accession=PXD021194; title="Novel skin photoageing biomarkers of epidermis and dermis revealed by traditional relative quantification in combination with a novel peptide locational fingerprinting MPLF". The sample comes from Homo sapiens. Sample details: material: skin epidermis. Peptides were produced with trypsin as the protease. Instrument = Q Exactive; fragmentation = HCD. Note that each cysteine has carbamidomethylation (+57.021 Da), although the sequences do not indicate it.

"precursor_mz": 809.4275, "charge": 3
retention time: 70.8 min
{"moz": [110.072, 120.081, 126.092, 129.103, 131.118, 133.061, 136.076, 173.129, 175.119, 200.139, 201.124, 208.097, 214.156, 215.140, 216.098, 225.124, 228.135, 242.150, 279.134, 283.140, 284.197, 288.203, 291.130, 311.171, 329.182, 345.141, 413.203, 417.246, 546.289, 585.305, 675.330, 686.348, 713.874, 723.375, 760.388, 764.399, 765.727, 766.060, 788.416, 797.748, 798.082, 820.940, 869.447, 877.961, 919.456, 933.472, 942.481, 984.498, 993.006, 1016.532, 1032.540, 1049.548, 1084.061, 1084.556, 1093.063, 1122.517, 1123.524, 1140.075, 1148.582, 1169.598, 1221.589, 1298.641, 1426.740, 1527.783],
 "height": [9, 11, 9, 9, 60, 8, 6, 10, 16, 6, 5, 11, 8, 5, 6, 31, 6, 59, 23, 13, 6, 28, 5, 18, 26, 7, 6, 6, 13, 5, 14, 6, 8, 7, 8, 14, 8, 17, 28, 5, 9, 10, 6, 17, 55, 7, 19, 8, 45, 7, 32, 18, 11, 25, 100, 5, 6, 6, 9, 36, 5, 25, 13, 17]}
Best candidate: LQSLTENLTKEHLMLEEELR
Est. probability: 99%
Runners-up: -
Elemental formula: C104H176N28O36S | Calculated monoisotopic mass: 2425.2523 Da | Precursor error: +3.5 ppm | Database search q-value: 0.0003 | Species: Homo sapiens | Precursor neutral mass: 2425.261 Da | Stretches of unproven order: L1-Q2
Fragment annotation:
1093.063,y18^2
242.150,b2
919.456,y7
993.006,y16^2
1169.598,y9
1032.540,y8
225.124,b2-17
288.203,y2
788.416,y6
329.182,b3
1298.641,y10
1084.556,y18-17^2
942.481,y15^2
1049.548,y17^2
311.171,b3-18
877.961,y14^2
1527.783,y12
175.119,y1
764.399,y12^2
675.330,y5
1426.740,y11
546.289,y4
1084.061,y18-18^2
820.940,y13^2
173.129,internal SL-28
110.072,imm(H)
1148.582,y19-17^2
984.498,y16-17^2
214.156,a2
713.874,y11^2
933.472,y15-18^2
345.141,internal TEN
869.447,y14-17^2
417.246,y3
216.098,internal QS
200.139,internal NL-28
228.135,internal NL
201.124,internal SL
215.140,internal LT
585.305,y9^2